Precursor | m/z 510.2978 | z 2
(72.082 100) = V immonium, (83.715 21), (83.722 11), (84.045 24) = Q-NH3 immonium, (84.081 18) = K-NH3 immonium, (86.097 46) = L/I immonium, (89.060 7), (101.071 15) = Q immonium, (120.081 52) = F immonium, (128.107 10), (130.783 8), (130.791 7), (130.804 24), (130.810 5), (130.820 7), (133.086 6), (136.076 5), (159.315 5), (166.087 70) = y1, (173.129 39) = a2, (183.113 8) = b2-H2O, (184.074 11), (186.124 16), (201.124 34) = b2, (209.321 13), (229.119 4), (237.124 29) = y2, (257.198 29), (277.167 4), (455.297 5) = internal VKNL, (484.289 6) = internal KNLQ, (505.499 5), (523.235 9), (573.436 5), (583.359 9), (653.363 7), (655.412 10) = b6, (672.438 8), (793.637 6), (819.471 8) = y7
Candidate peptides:
  VTVKNLQAF, 90%
Mods: none | Chemical formula: C47H78N12O13 | Calculated mass: 1018.5811 Da | Precursor error: -0.1 ppm | Intensity explained: 66% | Bonds covered: 4 of 8 | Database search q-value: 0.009 | Source protein: WD repeat- and FYVE domain-containing protein 4 (WDFY4, Q6ZS81) | Taxon: Homo sapiens | Neutral mass: 1018.581 Da | Residues the ladder does not order: V1-T2, V3-L6

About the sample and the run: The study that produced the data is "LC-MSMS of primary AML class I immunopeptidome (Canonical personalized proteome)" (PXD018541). Source organism: Homo sapiens. The samples were not digested with a protease. For these measurements the instrument was Q Exactive HF.